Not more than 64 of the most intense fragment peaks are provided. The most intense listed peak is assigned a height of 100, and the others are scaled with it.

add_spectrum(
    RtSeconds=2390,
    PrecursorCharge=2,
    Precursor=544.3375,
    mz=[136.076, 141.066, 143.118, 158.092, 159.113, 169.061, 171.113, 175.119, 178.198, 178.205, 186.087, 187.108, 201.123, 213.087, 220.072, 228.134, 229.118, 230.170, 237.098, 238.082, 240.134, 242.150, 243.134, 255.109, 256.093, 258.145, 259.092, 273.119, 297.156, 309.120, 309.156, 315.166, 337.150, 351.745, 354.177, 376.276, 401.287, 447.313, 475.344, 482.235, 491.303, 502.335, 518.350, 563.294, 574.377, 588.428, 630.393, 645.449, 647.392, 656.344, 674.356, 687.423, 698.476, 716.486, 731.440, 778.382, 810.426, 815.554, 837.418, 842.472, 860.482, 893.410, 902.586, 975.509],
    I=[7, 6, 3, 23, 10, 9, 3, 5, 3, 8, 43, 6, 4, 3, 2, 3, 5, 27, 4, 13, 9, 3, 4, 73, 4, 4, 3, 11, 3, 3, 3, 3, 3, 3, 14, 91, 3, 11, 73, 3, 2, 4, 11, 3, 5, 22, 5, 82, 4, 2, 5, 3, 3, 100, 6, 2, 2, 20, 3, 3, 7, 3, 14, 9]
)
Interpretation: NASVAGLVK[+229.1629], 99%
Elemental formula: C45[13C]4H87N12[15N]O14
Calculated mass: 1086.6600 Da
Share of listed intensity explained: 78%
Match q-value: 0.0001
Protein match: FAS-associated death domain protein (Fadd, Q61160)
Residues: 155-163
Organism: Mus musculus
Neutral mass: 1086.660 Da
Order not fixed by the main ion series: N1-A2
What each peak is: 376.28 [y1 +K[+229.1629]] | 475.34 [y2 +V] | 588.43 [y3 +L] | 645.45 [y4 +G] | 716.49 [y5 +A] | 815.55 [y6 +V] | 902.59 [y7 +S] | 186.09 [b2 +NA] | 273.12 [b3 +S] | 169.06 [b2-NH3] | 255.11 [b3-H2O] | 256.09 [b3-NH3] | 354.18 [b4-H2O] | 482.24 [b6-H2O] | 158.09 [a2] | 143.12 [int. VA-CO] | 159.11 [int. SV-CO] | 171.11 [int. VA] | 187.11 [int. SV] | 228.13 [int. VAG] | 240.13 [int. ASV-H2O] | 242.15 [int. AGL] | 258.15 [int. ASV] | 315.17 [int. SVAG] | 230.17 [tag ion]

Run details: Species: Mus musculus. Sample conditions: run type: fraction series; material: liver; genotype: Hlcs floxed; time: 24 h fasted; tmt mix: eGFP-injected control and iCre-injected Hlcs liver knockout; fraction: 16. Proteins were digested with trypsin. Measured on Orbitrap Fusion Lumos (HCD).